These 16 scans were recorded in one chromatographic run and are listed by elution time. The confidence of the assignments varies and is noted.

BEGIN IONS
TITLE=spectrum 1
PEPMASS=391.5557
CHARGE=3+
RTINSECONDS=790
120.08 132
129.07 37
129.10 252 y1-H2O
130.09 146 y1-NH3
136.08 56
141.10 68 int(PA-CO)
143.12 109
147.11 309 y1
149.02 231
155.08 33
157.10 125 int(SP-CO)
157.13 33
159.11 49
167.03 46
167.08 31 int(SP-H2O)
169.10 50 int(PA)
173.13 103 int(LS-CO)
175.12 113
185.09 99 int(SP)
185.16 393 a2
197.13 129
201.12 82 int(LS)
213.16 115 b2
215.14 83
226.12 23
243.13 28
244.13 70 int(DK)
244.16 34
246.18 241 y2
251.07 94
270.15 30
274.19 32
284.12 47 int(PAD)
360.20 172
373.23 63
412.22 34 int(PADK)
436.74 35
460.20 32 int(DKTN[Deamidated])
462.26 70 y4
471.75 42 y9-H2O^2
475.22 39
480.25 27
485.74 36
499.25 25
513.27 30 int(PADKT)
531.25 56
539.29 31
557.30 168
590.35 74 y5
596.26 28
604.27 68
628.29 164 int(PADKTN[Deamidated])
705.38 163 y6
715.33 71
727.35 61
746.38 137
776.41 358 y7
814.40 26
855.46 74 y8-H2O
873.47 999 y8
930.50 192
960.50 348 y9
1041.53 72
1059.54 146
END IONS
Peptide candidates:
1) VLSPADKTN[Deamidated]VK (98%)
PTMs: deamidation on N9
Molecular formula: C51H89N13O18
Mass error: +0.4 ppm
Protein: Hemoglobin subunit alpha (HBA1, P69905)
Observed mass: 1171.645 Da

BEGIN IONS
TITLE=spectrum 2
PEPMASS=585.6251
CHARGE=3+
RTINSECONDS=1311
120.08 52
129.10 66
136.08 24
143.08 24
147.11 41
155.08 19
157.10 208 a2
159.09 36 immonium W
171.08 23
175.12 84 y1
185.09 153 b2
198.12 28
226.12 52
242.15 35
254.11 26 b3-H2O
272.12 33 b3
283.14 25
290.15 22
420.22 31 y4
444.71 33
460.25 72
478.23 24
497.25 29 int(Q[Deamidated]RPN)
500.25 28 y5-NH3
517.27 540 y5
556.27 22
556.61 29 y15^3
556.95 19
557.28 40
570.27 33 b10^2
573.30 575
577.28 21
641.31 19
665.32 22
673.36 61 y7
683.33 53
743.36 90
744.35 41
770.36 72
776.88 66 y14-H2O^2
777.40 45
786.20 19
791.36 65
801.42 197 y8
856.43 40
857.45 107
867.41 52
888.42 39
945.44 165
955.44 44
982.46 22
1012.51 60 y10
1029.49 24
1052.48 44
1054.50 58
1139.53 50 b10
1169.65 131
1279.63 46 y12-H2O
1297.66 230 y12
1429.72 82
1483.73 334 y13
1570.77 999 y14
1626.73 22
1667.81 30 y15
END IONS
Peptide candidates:
1) SPSWQ[Deamidated]RPNQGVPSTGR (65%)
2) SPSWQRPN[Deamidated]QGVPSTGR (30%)
Positional isomers that this scan does not fully resolve.
Protein: PDZ and LIM domain protein 5 (PDLIM5, Q96HC4)
Observed mass: 1753.853 Da

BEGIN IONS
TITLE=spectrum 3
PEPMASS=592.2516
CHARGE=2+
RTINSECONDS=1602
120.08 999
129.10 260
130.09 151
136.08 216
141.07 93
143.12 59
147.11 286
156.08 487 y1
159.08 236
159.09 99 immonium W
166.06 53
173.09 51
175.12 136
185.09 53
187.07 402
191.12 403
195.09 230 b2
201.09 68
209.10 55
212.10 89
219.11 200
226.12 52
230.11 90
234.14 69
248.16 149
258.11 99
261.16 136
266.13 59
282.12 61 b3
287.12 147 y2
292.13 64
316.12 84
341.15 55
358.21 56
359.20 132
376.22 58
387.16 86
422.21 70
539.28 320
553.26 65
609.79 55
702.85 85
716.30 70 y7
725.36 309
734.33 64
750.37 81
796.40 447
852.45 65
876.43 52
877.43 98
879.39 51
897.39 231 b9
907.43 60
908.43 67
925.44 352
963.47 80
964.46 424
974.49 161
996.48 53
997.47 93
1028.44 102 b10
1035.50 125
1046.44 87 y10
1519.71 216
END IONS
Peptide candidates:
1) HGSWGSGLDMH (99%)
PTMs: none
Molecular formula: C50H70N16O16S
Mass error: +0.8 ppm
Observed mass: 1182.489 Da

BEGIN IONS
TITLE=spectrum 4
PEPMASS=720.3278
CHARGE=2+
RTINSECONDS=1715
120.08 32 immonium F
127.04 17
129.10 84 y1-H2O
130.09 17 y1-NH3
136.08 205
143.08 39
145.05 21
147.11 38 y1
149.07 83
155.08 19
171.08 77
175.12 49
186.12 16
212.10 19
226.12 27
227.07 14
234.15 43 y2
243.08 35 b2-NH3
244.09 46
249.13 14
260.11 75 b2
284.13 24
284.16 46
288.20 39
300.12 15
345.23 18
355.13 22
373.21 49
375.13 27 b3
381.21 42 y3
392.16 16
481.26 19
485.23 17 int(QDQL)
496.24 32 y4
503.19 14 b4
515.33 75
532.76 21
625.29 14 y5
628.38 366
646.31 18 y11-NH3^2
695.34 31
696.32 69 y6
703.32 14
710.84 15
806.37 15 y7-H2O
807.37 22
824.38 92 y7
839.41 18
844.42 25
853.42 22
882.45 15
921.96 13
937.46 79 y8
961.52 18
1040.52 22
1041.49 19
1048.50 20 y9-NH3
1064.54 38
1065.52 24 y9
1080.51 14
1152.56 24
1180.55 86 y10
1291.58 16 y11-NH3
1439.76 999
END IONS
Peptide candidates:
1) MQDQLQAQ[Deamidated]DFSK (75%)
2) MQDQLQ[Deamidated]AQDFSK (25%)
Positional isomers that this scan does not fully resolve.
Protein: EH domain-containing protein 3 (EHD3, Q9NZN3)
Observed mass: 1438.641 Da

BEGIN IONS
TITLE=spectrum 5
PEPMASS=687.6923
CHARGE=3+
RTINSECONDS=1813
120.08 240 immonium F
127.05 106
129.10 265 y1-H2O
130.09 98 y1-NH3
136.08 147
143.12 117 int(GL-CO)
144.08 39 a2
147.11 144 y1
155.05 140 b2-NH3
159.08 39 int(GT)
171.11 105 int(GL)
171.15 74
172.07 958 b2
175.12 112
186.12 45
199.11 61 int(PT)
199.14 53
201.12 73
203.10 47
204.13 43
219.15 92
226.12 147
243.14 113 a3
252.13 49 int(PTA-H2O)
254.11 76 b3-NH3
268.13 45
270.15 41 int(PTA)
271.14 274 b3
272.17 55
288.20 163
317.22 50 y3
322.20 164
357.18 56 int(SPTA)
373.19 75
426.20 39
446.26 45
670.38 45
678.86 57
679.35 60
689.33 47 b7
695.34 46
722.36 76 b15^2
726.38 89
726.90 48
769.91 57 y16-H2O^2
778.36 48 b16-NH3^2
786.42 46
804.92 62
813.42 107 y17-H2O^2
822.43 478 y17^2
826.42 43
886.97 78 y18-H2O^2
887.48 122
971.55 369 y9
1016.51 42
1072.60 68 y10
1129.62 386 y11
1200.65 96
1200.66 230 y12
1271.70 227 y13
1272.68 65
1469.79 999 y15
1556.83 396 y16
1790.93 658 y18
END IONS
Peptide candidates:
1) GNVFSSPTAAGTPNK[Methyl]ETAGLK (65%)
2) GNVFSSPTAAGTPNKE[Methyl]TAGLK (20%)
Positional isomers that this scan does not fully resolve.
Protein: Caldesmon (CALD1, Q05682)
Observed mass: 2060.055 Da

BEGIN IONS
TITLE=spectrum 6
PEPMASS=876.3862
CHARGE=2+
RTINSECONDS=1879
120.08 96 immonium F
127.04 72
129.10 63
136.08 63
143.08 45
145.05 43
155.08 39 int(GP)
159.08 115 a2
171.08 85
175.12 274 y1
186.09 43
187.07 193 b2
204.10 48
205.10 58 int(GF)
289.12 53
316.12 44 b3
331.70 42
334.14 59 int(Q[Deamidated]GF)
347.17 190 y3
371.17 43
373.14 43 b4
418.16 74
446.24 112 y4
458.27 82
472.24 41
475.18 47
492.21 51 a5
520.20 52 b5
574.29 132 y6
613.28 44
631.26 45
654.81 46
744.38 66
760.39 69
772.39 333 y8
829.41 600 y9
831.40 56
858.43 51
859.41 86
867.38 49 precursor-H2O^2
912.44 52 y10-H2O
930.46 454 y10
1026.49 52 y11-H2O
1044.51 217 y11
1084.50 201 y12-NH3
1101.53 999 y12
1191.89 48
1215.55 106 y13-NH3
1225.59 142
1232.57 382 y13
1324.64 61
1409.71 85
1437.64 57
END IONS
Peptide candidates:
1) GEQ[Deamidated]GFMGNTGPTGAVGDR (98%)
PTMs: deamidation on Q3
Molecular formula: C71H110N22O28S
Mass error: -0.1 ppm
Protein: Collagen alpha-2(IV) chain (COL4A2, P08572)
Observed mass: 1750.758 Da

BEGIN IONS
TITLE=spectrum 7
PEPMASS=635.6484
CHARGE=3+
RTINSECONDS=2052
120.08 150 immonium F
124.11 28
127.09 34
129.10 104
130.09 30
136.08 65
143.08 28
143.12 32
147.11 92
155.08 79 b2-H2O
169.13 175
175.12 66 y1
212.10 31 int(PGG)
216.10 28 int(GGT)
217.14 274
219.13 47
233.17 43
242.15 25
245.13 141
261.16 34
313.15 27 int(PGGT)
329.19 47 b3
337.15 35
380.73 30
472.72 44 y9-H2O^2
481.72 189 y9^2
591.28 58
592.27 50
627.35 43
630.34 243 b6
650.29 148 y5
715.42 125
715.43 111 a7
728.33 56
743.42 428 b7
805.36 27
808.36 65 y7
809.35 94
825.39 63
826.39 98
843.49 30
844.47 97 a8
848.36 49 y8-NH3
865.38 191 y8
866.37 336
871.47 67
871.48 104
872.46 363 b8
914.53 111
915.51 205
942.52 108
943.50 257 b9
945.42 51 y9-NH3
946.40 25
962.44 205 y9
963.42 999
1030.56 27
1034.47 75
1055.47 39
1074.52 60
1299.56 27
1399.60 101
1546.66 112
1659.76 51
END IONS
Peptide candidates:
1) TARPFGIQ[Deamidated]APGGTSQMER (90%)
PTMs: deamidation on Q8
Molecular formula: C80H129N25O27S
Mass error: +1.2 ppm
Protein: Synaptopodin (SYNPO, Q8N3V7)
Observed mass: 1903.923 Da

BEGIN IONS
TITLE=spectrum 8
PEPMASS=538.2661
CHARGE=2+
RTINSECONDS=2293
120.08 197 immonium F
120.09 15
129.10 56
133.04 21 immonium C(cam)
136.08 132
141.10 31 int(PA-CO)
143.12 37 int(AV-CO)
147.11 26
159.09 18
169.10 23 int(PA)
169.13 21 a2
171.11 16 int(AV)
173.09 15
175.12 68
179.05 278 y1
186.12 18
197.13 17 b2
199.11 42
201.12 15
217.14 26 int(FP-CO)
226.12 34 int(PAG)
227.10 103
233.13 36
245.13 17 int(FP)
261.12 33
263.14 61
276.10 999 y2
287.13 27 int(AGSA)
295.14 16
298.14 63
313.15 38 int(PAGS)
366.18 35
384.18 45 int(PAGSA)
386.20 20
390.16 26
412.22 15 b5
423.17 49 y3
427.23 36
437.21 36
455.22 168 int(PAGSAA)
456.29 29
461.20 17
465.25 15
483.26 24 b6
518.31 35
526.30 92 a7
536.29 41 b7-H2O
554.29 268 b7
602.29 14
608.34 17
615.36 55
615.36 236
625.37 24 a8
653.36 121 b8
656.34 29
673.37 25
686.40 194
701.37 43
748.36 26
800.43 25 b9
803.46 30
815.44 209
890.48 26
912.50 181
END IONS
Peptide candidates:
1) VPAGSAAVFPC[Carbamidomethyl] (99%)
PTMs: carbamidomethylation on C11
Molecular formula: C48H74N12O14S
Mass error: +0.8 ppm
Protein: Basement membrane-specific heparan sulfate proteoglycan core protein (HSPG2, P98160)
Observed mass: 1074.518 Da

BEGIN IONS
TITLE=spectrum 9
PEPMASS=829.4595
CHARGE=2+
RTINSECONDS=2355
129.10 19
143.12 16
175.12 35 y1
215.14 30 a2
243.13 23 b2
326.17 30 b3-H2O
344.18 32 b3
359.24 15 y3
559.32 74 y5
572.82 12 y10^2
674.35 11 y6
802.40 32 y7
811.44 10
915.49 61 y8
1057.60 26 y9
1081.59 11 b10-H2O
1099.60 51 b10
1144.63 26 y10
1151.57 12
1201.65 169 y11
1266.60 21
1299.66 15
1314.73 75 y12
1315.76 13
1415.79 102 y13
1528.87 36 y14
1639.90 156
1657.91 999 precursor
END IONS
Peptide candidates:
1) ELTIGSK[Methyl]LQDAEIAR (90%)
PTMs: methylation on K7
Molecular formula: C71H124N20O25
Mass error: -0.1 ppm
Protein: Protein S100-A6 (S100A6, P06703)
Observed mass: 1656.904 Da

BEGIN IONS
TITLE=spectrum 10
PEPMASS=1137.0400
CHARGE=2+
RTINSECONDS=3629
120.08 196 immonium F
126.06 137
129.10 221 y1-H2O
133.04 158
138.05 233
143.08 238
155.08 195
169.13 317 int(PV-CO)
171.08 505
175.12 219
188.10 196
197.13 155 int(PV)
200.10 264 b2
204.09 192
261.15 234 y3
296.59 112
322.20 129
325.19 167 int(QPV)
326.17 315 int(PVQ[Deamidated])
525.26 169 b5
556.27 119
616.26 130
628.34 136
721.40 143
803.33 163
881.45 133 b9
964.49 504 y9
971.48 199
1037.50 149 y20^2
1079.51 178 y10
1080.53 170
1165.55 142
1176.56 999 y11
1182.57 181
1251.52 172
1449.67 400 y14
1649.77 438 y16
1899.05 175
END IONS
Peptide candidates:
1) AQPVQ[Deamidated]VAEGSEPDGFWEALGGK (85%)
PTMs: deamidation on Q5
Molecular formula: C101H149N25O35
Mass error: +0.3 ppm
Protein: Gelsolin (GSN, P06396)
Observed mass: 2272.065 Da

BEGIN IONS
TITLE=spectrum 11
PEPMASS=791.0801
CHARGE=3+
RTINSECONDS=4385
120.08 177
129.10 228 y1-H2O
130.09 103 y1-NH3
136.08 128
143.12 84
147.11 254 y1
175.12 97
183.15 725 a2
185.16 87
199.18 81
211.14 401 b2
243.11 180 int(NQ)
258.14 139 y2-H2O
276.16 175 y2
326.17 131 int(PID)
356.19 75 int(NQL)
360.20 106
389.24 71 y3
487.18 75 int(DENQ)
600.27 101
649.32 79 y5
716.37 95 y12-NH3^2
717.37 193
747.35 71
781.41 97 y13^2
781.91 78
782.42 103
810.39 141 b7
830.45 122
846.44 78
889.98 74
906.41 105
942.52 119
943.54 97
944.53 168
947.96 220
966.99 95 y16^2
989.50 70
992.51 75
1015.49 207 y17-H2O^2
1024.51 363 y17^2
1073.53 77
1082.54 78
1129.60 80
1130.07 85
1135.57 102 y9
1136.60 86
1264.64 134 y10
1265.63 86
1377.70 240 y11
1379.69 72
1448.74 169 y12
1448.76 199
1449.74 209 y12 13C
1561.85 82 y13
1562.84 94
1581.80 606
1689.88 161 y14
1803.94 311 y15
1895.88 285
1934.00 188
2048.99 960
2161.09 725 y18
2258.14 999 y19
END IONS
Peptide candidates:
1) LPIDENQLALEMNK[Methyl]VMELEK (80%)
Observed mass: 2370.218 Da

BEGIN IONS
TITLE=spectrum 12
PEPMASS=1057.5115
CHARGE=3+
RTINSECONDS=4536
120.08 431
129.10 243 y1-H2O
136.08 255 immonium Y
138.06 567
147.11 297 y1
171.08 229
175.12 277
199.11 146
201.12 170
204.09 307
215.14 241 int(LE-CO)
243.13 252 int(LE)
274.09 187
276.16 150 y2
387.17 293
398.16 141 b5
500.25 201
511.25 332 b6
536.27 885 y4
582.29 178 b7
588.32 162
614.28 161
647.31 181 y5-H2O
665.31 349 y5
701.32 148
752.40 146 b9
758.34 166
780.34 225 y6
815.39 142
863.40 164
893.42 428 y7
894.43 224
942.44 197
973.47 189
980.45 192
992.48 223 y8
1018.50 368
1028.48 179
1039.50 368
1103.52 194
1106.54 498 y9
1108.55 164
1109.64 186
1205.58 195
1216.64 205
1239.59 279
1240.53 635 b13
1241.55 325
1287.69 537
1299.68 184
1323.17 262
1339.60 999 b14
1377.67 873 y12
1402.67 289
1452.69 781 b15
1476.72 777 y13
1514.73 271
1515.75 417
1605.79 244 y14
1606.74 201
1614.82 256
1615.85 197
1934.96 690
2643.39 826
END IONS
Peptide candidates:
1) GGPADLAGLEDEDVIIEVN[Deamidated]GVNVLDEPYEK (95%)
PTMs: deamidation on N19
Molecular formula: C138H216N32O53
Mass error: -2.0 ppm
Observed mass: 3169.513 Da

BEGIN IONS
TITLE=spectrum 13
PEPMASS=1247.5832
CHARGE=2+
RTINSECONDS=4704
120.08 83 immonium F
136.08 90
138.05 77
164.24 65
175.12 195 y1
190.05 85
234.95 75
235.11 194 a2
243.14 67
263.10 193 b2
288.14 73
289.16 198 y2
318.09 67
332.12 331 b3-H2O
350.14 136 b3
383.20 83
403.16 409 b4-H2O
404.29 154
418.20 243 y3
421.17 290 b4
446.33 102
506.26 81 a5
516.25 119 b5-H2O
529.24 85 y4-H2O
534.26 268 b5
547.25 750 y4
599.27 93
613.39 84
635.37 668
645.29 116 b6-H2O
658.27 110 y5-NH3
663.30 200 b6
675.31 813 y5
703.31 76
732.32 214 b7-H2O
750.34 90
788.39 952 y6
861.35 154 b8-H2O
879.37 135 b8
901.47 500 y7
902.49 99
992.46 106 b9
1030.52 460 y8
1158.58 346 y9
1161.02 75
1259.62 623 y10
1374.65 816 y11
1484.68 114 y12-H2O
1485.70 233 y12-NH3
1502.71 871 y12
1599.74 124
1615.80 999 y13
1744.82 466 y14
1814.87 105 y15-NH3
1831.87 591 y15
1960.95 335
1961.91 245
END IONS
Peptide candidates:
1) DFSALESQ[Deamidated]LQDTQELLQEENR (99%)
PTMs: deamidation on Q8
Molecular formula: C104H164N28O43
Mass error: +0.5 ppm
Protein: Myosin-9 (MYH9, P35579)
Observed mass: 2493.152 Da

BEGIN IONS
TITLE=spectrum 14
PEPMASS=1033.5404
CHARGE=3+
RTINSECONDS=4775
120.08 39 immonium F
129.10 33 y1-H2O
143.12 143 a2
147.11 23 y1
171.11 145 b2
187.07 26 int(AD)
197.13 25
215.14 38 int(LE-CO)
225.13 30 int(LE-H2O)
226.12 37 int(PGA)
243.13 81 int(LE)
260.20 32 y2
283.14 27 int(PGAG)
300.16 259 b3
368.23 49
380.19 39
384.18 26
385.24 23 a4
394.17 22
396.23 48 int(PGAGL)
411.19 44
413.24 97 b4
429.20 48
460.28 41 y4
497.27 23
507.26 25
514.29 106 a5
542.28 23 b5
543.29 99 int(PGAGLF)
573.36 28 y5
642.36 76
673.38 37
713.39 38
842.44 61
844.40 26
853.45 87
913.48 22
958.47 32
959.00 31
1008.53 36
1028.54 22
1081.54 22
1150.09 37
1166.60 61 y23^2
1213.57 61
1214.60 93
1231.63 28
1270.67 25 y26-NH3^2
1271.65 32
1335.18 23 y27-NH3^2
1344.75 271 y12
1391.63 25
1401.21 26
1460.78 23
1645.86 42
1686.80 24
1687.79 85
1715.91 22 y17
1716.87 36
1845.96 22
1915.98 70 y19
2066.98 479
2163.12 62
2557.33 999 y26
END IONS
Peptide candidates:
1) GLELEPGAGLFVAQ[Deamidated]AGGADPDKFQGVIAELK (30%)
2) GLELEPGAGLFVAQAGGADPDKFQ[Deamidated]GVIAELK (25%)
Positional isomers that this scan does not fully resolve.
Observed mass: 3097.599 Da

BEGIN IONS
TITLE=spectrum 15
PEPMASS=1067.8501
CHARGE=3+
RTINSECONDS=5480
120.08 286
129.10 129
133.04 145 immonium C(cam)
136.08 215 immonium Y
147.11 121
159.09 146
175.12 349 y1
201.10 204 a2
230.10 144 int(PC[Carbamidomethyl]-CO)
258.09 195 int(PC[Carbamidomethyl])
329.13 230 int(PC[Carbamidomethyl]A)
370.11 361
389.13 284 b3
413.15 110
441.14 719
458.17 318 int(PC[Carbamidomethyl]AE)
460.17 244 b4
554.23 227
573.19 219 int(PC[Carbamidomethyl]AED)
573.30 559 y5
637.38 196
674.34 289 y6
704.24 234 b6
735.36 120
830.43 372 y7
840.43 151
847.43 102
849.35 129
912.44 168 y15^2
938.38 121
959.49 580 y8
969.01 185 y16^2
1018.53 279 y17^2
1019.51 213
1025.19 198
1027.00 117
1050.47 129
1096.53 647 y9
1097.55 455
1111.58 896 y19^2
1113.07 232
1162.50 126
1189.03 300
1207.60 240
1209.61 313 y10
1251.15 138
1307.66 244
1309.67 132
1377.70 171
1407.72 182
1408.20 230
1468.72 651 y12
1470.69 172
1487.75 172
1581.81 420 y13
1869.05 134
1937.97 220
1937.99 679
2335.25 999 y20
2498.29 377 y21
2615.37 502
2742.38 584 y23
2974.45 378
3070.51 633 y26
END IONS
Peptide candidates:
1) MPC[Carbamidomethyl]AEDYLSVVLNQLC[Carbamidomethyl]VLHEK[Formyl]TPVSDR (90%)
PTMs: carbamidomethylation on C3, carbamidomethylation on C16 and formylation on K21
Molecular formula: C137H221N37O45S3
Mass error: -0.6 ppm
Protein: Albumin (ALB, P02768)
Observed mass: 3200.528 Da

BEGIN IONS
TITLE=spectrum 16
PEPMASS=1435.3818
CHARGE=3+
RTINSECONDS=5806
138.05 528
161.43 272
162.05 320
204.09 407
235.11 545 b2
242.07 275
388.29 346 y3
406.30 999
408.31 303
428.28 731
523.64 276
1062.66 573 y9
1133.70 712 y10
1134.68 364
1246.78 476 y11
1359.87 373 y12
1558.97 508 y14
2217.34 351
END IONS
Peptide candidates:
1) SFTLDFGDYQDGYYSVQTTEGEQIAQLIAGYIDIILKK isolated at M+1 (55%)
Observed mass: 4303.124 Da (M+1 peak)

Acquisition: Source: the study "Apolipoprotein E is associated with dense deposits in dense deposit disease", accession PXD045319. organism=Homo sapiens. Conditions of this sample: material: laser-microdissected glomeruli (FFPE kidney biopsy). Protease used: trypsin.